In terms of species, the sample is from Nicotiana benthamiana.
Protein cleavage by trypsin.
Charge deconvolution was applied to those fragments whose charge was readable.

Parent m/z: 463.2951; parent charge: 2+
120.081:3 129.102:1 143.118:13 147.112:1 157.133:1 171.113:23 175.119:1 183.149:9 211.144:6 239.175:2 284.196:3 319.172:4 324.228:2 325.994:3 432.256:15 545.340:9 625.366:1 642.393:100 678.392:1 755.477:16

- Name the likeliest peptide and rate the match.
  #1 AVLPIISGR, almost certain, 99%

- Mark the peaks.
  175.12 (y1); 319.17 (y3); 432.26 (y4); 545.34 (y5); 642.39 (y6); 755.48 (y7); 171.11 (b2); 284.20 (b3); 625.37 (y6-NH3); 143.12 (a2); 183.15 (LP-CO internal); 211.14 (LP internal); 324.23 (LPI internal)